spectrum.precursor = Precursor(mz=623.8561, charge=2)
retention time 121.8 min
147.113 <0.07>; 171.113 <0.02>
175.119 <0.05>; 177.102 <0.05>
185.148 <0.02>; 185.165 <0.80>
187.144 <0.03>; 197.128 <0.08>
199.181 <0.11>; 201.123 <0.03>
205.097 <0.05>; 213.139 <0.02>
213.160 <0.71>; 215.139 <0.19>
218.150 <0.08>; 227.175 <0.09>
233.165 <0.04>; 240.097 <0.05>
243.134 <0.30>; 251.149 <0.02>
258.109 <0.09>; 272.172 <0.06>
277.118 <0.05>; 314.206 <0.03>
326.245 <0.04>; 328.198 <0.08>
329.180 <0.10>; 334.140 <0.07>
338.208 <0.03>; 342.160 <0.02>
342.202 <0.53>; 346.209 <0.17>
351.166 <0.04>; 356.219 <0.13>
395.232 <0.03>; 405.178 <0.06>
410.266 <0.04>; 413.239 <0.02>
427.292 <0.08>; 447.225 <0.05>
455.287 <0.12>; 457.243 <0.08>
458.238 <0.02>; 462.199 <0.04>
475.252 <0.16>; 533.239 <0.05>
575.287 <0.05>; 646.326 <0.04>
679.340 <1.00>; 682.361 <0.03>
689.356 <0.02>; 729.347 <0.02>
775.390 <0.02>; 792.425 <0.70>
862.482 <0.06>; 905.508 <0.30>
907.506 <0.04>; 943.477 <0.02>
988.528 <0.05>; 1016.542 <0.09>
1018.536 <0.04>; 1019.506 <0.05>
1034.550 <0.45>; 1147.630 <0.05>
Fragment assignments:
m/z 147.113: y1
m/z 218.150: y2
m/z 346.209: y3
m/z 475.252: y4
m/z 679.340: y6
m/z 792.425: y7
m/z 905.508: y8
m/z 1034.550: y9
m/z 1147.630: y10
m/z 213.160: b2
m/z 342.202: b3
m/z 455.287: b4
m/z 201.123: y2-NH3
m/z 328.198: y3-H2O
m/z 329.180: y3-NH3
m/z 457.243: y4-H2O
m/z 1016.542: y9-H2O
m/z 185.165: a2
m/z 314.206: a3
m/z 427.292: a4
m/z 171.113: internal-LG
m/z 177.102: internal-GF-CO
m/z 199.181: internal-IL-CO
m/z 205.097: internal-GF
m/z 215.139: internal-LE-CO
m/z 227.175: internal-IL
m/z 240.097: internal-EQ-H2O
m/z 243.134: internal-LE
m/z 258.109: internal-EQ
m/z 277.118: internal-FE
m/z 334.140: internal-GFE
m/z 338.208: internal-LEI-H2O
m/z 356.219: internal-LEI
m/z 405.178: internal-FEQ
m/z 413.239: internal-EILG
m/z 447.225: internal-LGFE
m/z 462.199: internal-GFEQ
Sequence: VLEILGFEQAK - 99%
Mods: none
Molecular formula: C58H95N13O17
Cleavages seen: 9 of 10
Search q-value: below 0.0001
Precursor neutral mass: 1245.698 Da
Residues the ladder does not order: G6-F7

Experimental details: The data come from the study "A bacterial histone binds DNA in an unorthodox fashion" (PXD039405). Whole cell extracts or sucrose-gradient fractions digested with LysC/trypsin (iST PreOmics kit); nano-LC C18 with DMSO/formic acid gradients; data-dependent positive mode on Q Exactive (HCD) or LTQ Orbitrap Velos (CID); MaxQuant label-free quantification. Experimental condition: organism: Bdellovibrio bacteriovorus; material: cells; extract: whole cell extract; method: Q Exactive, HCD, 120 min gradient. Enzyme used for proteolysis: trypsin. Fragmented by HCD.